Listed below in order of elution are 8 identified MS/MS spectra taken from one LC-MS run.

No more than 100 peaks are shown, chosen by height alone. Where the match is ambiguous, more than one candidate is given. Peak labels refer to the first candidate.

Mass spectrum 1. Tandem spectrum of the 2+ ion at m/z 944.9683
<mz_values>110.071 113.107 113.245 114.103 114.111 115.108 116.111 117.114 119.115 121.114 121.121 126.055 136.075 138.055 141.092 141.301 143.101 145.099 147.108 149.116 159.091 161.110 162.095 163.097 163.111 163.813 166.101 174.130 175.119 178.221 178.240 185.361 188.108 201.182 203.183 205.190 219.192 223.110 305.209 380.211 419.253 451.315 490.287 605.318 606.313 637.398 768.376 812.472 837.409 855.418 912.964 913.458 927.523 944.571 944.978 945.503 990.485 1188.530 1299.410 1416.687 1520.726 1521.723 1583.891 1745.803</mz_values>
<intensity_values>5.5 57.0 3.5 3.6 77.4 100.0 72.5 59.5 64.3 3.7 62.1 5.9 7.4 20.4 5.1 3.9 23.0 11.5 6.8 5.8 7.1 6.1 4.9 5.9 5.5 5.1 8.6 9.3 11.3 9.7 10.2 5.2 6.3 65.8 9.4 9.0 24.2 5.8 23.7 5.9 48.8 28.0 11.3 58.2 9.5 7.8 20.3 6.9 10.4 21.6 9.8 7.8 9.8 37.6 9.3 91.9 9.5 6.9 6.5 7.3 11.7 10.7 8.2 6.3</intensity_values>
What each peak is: tag reporter 115.11, tag reporter 114.11, tag reporter 116.11, tag reporter 119.12, tag reporter 121.12, tag reporter 117.11, b(3) 605.32, tag reporter 113.11, b(1) 419.25, y(1) 451.32, whole tag 305.21, b(5) 855.42, b(4) 768.38, b(2) 490.29, b(5)-H2O 837.41, precursor-CH4SO++ 912.96, y(2) 637.40, precursor-CH4SO++ M+1 913.46, imm Y 136.08, imm W 159.09, tag reporter 121.11, tag reporter 114.10
Best candidate: (itraq8)-NADYSYSM(ox)WK(itraq8)
How sure: 99%
Elemental formula: C71[13C]14H125N19[15N]2O25S; Species: Bos taurus

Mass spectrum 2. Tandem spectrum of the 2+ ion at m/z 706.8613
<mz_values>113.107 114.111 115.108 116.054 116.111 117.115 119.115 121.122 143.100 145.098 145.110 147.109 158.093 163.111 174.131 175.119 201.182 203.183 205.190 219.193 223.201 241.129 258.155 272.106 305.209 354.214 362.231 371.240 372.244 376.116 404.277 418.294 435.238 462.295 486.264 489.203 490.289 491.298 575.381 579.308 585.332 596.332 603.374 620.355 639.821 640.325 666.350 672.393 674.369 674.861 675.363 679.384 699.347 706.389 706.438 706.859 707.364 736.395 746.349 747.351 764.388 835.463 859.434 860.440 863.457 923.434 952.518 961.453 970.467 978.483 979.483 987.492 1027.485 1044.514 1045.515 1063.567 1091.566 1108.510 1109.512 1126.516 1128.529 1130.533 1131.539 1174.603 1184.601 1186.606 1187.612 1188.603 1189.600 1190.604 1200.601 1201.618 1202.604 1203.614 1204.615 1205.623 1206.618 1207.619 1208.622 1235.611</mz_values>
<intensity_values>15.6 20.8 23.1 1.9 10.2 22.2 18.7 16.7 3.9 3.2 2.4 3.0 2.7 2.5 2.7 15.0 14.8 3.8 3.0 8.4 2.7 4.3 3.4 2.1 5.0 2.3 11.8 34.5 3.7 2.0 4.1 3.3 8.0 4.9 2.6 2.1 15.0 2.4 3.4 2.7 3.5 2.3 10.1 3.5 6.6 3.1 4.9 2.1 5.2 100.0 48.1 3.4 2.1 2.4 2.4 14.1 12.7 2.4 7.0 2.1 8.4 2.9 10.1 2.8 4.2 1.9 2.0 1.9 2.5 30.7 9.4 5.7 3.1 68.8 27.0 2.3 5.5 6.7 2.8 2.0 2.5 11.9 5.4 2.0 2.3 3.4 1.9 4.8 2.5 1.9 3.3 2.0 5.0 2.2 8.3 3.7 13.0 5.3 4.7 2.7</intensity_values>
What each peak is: precursor-CH4SO++ 674.86, precursor-CH4SO++ M+1 675.36, y(3)-CH4SO 371.24, b(6) 978.48, tag reporter 115.11, tag reporter 117.12, tag reporter 114.11, tag reporter 119.12, tag reporter 121.12, tag reporter 113.11, b(2) 490.29, y(1) 175.12, precursor++ 706.86, precursor++ M+1 707.36, b(1) 362.23, tag reporter 116.11, y(7)-CH4SO 859.43, b(3) 603.37, b(6) M+1 979.48, b(4) 764.39, y(3) 435.24, y(6)-CH4SO 746.35, y(8)-CH4SO 987.49, b(7) 1091.57, whole tag 305.21, a(2) 462.30, b(5) 863.46, y(3)-CH4SO M+1 372.24, y(5)-CH4SO 585.33, y(2)-CH4SO 258.16, a(3) 575.38, a(5) 835.46, y(7)-CH4SO M+1 860.44, y(1)-NH3 158.09, y(4)-CH4SO 486.26, a(4) 736.40, a(7) 1063.57, internal LC[+58.0055]VD 489.20, y(6)-CH4SO M+1 747.35, internal C[+58.0055]VD 376.12, b(8)-CH4SO 1174.60, b(6)-NH3 961.45, y(7) 923.43
Best candidate: [+304.2054]-GQLC[+58.0055]VDLM[+15.9949]R
How sure: 90%
Species: Bos taurus

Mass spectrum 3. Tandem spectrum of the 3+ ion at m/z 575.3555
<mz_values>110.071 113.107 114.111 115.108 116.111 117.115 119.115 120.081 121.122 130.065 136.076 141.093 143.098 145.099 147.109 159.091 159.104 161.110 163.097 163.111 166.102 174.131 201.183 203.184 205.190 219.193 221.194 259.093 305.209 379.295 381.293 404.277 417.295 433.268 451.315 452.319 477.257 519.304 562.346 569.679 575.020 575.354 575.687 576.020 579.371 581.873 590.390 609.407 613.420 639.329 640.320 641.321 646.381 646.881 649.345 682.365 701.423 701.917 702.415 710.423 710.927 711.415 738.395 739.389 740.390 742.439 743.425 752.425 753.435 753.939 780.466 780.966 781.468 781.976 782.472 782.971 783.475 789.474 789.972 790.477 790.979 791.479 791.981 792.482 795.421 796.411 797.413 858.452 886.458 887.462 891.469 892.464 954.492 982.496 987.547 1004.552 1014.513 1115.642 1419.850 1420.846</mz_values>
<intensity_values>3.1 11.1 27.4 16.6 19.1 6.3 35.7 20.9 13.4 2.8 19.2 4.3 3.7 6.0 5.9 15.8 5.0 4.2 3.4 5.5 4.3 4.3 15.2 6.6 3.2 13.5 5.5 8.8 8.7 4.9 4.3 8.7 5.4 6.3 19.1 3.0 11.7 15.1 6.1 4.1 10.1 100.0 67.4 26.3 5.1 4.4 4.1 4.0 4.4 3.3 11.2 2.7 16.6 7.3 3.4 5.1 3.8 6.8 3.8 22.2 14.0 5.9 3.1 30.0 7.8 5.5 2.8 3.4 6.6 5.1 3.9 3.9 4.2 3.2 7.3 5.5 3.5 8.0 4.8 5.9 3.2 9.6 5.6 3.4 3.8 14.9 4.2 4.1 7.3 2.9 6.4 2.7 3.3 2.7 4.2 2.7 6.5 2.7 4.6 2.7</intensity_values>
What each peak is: precursor+++ 575.35, precursor+++ M+1 575.69, tag reporter 119.12, tag reporter 114.11, precursor+++ M+2 576.02, tag reporter 116.11, y(1) 451.32, tag reporter 115.11, tag reporter 121.12, tag reporter 113.11, whole tag 305.21, b(5) 891.47, tag reporter 117.12, b(1) 433.27, y(4)++ 417.30, y(7)++ 581.87, y(2)-NH3 590.39, precursor-NH3+++ 569.68, b(3) 649.35, y(1) M+1 452.32, b(5) M+1 892.46, b(6) 1004.55
Best candidate: (itraq8)-QESLELIRK(itraq8)
How sure: 90%
Elemental formula: C62[13C]14H134N20[15N]2O22

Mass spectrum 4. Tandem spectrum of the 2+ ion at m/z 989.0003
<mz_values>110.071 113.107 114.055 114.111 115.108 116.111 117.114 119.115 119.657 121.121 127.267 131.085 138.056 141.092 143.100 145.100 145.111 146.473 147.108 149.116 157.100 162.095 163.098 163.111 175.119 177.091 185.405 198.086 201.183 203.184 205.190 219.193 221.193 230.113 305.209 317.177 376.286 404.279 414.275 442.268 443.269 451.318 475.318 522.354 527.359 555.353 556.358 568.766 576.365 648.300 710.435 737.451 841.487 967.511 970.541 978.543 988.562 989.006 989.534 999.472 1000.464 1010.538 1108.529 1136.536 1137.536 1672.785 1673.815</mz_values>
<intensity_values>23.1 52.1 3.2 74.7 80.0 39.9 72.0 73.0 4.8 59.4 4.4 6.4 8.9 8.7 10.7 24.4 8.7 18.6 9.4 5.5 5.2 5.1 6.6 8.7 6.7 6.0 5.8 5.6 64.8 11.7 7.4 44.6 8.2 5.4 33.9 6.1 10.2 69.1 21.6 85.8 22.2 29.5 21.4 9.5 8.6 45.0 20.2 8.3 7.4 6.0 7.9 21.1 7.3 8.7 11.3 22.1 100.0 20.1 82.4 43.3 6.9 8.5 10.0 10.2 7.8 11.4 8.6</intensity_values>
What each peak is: tag reporter 115.11, tag reporter 114.11, tag reporter 119.12, tag reporter 117.11, b(1) 404.28, tag reporter 121.12, tag reporter 113.11, b(6) 999.47, tag reporter 116.11, whole tag 305.21, y(1) 451.32, imm H 110.07, y(6) 978.54, b(2) 475.32, precursor++ 989.01, b(7) 1136.54, a(1) 376.29, y(2) 522.35, b(7)++ 568.77, y(4) 710.44, b(7) M+1 1137.54, b(3) 576.37
Best candidate: [+304.2054]-VATFC[+58.0055]DHMTSAK[+304.2054]
How sure: 90%
Species: Bos taurus

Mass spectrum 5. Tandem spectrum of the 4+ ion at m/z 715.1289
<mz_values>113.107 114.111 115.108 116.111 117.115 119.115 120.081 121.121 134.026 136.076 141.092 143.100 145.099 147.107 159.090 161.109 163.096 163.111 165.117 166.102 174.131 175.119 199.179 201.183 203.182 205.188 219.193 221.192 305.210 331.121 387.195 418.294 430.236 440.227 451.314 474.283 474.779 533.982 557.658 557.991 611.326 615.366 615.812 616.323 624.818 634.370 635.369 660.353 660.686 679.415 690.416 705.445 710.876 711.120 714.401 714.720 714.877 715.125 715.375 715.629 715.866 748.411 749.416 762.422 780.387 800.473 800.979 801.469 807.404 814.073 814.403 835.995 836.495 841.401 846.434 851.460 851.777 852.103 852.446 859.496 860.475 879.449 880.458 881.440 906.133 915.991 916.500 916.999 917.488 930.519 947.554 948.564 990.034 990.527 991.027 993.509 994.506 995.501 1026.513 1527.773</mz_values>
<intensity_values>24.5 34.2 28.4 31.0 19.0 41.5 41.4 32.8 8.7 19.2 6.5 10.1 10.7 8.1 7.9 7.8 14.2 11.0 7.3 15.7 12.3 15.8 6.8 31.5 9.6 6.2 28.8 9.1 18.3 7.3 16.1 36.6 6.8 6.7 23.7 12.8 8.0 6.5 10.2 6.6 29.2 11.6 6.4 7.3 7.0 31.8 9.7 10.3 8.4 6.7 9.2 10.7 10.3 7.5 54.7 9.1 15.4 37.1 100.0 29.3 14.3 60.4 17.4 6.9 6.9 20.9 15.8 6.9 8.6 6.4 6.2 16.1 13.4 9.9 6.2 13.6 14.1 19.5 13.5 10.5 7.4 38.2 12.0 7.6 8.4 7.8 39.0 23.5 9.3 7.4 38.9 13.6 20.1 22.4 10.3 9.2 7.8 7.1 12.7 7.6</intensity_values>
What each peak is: precursor++++ M+1 715.38, b(4) 748.41, tag reporter 119.12, y(11)++ 916.50, y(6) 947.55, b(5) 879.45, precursor++++ 715.13, b(1) 418.29, tag reporter 114.11, tag reporter 121.12, b(3) 634.37, tag reporter 116.11, precursor++++ M+2 715.63, y(11)+++ 611.33, tag reporter 115.11, tag reporter 113.11, y(11)++ M+1 917.00, y(12)++ M+1 990.53, y(9)++ 800.47, y(12)++ 990.03, imm Y 136.08, tag reporter 117.12, whole tag 305.21, b(4) M+1 749.42, y(10)++ 836.00, y(1) 175.12, y(9)++ M+1 800.98, y(6) M+1 948.56, a(5) 851.46, y(10)++ M+1 836.50, y(6)++ 474.28, b(6) 1026.51, b(5) M+1 880.46, y(12)+++ 660.35, y(12)++ M+2 991.03, precursor-NH3++++ 710.88, y(10)+++ 557.66, b(3) M+1 635.37, y(7)++ 690.42, y(12)+++ M+1 660.69, precursor-NH3++++ M+1 711.12, y(6)-NH3 930.52, internal TDN 331.12, y(15)+++ 780.39, y(10)+++ M+1 557.99, y(9)+++ 533.98, y(16)+++ 814.07, y(16)+++ M+1 814.40
Best candidate: [+304.2054]-ITDNMFC[+58.0055]AGYK[+304.2054]PGEGK[+304.2054]R
How sure: 90%
Species: Bos taurus

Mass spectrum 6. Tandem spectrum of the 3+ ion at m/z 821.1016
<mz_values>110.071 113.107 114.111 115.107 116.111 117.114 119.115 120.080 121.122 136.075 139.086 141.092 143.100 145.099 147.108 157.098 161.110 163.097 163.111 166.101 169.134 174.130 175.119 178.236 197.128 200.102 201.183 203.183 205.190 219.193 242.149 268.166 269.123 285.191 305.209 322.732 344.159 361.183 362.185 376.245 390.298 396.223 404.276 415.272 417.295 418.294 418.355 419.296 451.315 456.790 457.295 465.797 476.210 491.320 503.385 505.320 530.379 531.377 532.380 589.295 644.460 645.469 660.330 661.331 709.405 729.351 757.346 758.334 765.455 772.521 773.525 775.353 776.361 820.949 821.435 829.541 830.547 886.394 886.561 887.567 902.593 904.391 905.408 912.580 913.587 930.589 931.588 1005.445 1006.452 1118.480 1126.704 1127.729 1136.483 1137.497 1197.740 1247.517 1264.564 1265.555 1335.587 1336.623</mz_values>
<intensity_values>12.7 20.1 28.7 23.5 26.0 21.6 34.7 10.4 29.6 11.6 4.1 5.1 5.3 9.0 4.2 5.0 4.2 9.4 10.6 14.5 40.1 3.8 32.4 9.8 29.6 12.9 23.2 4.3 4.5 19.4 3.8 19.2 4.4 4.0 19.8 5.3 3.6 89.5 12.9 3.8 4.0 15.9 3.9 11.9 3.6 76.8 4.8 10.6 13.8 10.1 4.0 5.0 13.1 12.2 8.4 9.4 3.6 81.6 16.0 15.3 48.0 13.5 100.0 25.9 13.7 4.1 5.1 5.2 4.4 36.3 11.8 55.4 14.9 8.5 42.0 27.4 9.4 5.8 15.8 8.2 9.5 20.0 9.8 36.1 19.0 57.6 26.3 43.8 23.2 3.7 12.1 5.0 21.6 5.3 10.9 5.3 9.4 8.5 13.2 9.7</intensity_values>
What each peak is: y(6) 660.33, y(3) 361.18, b(2) 531.38, b(1) 418.29, b(6) 930.59, y(7) 775.35, b(3) 644.46, y(9) 1005.45, internal PV-CO 169.13, b(4) 772.52, b(6)-H2O 912.58, tag reporter 119.12, y(1) 175.12, internal PV 197.13, tag reporter 121.12, tag reporter 114.11, b(5) 829.54, b(6) M+1 931.59, tag reporter 116.11, y(6) M+1 661.33, tag reporter 115.11, y(9) M+1 1006.45, tag reporter 117.11, y(10) 1136.48, tag reporter 113.11, y(8) 904.39, whole tag 305.21, internal PVA 268.17, b(6)-H2O M+1 913.59, b(2) M+1 532.38, internal PVAQ 396.22, y(5) 589.30, y(7) M+1 776.36, b(3) M+1 645.47, y(12) 1335.59, y(4) 476.21, internal AQ 200.10, y(3) M+1 362.19, b(8) 1126.70, b(4) M+1 773.53, b(9) 1197.74, b(1) M+1 419.30, a(6) 902.59, y(11) 1264.56, b(5) M+1 830.55, a(2) 503.39, y(8)-H2O 886.39, y(11)-NH3 1247.52, y(7)-NH3 758.33, y(7)-H2O 757.35, a(1) 390.30, internal LQ 242.15, y(10)-H2O 1118.48, y(3)-NH3 344.16
Best candidate: (itraq8)-ILLQGTPVAQMTEDAIDGER
How sure: 99%
Elemental formula: C98[13C]7H177N28[15N]O36S; Species: Bos taurus

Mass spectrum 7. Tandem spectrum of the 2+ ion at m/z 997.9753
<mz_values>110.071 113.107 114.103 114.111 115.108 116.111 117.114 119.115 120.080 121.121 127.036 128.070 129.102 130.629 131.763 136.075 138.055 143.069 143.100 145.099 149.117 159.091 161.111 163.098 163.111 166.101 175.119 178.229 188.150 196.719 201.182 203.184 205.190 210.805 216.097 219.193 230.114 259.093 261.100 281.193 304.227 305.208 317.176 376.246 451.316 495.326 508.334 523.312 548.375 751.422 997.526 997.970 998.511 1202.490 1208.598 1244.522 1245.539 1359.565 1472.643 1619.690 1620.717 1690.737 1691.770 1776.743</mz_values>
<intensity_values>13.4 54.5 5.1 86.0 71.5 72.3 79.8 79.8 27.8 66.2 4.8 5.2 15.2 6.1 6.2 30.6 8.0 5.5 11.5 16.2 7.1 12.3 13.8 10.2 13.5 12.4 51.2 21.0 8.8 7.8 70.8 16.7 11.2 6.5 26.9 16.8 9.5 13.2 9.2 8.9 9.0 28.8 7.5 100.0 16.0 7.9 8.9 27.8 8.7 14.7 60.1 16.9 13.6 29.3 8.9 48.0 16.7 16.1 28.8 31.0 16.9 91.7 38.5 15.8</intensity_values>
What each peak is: b(1) 376.25, b(11)-NH3 1690.74, tag reporter 114.11, tag reporter 117.11, tag reporter 119.12, tag reporter 116.11, tag reporter 115.11, tag reporter 121.12, tag reporter 113.11, y(1) 175.12, y(9) 1244.52, y(12) 1619.69, imm Y 136.08, b(7) 1202.49, y(11) 1472.64, whole tag 305.21, b(2) 523.31, precursor++ 997.97, y(10) 1359.57, b(4) 751.42, a(2) 495.33, tag reporter 114.10
Best candidate: [+304.2054]-AFLDC[+58.0055]C[+58.0055]EYITQLR
How sure: 90%

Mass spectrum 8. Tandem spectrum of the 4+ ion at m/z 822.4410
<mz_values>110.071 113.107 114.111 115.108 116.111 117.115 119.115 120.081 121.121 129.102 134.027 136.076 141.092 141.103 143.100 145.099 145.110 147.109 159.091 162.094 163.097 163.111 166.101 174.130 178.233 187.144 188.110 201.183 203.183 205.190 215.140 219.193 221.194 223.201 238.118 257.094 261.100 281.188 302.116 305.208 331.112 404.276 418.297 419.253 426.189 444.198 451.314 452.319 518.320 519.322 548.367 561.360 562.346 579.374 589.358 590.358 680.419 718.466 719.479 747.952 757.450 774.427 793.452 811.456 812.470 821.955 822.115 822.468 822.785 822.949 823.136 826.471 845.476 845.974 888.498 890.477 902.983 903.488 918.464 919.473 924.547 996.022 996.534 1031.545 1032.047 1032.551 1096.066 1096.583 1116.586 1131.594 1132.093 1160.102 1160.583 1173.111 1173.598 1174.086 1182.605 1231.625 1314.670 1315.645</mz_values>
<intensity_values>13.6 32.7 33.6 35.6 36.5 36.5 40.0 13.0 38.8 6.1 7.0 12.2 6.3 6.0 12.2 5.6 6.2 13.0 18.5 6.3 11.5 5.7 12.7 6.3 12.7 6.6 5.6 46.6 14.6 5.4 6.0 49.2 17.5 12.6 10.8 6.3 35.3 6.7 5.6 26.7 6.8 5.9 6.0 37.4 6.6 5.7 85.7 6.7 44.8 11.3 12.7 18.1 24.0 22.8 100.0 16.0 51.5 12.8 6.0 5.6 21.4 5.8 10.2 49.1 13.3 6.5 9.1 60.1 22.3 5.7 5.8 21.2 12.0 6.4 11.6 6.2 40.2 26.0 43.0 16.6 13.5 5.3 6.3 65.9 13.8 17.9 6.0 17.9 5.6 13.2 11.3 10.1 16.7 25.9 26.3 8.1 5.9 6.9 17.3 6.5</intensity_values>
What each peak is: b(3) 589.36, y(1) 451.31, b(7) 1031.55, y(3) 680.42, y(4) 811.46, b(2) 518.32, b(6) 918.46, b(11)++ 902.98, tag reporter 119.12, tag reporter 121.12, b(1) 419.25, tag reporter 116.11, tag reporter 117.12, tag reporter 115.11, tag reporter 114.11, tag reporter 113.11, whole tag 305.21, b(16)-NH3++ 1173.60, b(11)++ M+1 903.49, b(16)-H2O++ 1173.11, y(2)-NH3 562.35, y(2) 579.37, b(5) 757.45, imm W 159.09, a(3) 561.36, b(7) M+1 1032.55, b(6) M+1 919.47, b(3) M+1 590.36, y(5) 924.55, b(15)++ 1131.59, b(10)++ 845.48, b(2) M+1 519.32, b(15)++ M+1 1132.09, y(4)-H2O 793.45, y(1) M+1 452.32, internal TL-CO 187.14, b(10)++ M+1 845.97, b(14)++ 1096.07, internal TL 215.14, internal PEK[+304.2054]D 774.43, b(12)++ 996.02
Best candidate: [+304.2054]-NVAPAC[+58.0055]LPEK[+304.2054]DWAEATLMTQK[+304.2054]
How sure: 90%

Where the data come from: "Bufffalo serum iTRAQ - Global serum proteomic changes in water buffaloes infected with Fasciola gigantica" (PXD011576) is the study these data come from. In terms of species, the sample is from Bos taurus. Experimental condition: material: serum; extract: abundant protein depletion (ProteoMiner), tryptic peptides. The digesting enzyme was trypsin. Mass spectrometer: LTQ Orbitrap. Fragmentation method: HCD.